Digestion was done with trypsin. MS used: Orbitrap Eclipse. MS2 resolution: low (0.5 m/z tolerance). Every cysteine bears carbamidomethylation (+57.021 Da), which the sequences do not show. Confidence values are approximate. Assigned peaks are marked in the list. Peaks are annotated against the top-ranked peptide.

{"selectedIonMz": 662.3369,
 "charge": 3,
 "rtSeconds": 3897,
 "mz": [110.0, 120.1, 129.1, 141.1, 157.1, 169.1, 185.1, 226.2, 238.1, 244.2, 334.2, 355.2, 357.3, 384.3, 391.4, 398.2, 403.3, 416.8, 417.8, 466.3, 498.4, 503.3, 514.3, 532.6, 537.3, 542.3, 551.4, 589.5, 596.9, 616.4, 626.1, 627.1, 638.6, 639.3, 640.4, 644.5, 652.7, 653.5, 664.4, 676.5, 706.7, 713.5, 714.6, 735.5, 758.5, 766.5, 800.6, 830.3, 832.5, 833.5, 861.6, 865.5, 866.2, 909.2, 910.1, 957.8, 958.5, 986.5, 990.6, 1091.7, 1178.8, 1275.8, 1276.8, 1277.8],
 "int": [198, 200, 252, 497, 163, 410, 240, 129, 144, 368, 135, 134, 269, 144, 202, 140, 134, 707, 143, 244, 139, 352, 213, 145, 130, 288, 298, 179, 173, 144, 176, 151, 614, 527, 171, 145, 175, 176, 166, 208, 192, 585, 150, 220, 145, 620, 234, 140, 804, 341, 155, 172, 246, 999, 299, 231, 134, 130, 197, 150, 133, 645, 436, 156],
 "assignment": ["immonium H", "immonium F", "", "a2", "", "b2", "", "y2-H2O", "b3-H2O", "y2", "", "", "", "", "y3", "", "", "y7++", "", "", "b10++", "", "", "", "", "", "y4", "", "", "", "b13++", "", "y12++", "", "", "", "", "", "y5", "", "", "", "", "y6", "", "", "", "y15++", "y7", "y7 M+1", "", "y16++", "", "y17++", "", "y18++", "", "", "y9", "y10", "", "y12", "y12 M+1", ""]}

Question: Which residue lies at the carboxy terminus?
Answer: Lysine, symbol K.

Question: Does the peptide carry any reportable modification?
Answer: No reportable modification.

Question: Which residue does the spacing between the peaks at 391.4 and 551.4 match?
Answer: Here the gap is 160.0, a match for cysteine (C) with carbamidomethylation with its residue mass of 160.0.

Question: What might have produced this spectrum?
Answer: APSAVFHPSTSAPAICFPK
Assignment confidence: 99%

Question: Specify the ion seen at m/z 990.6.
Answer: The ion y9 gives the peak at m/z 990.6; it corresponds to the last 9 residues (SAPAICFPK), charge 1+.

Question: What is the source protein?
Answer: Glutamate/leucine/phenylalanine/valine dehydrogenase family protein (TGME49_249390, S8EVN8), residues 104 to 122.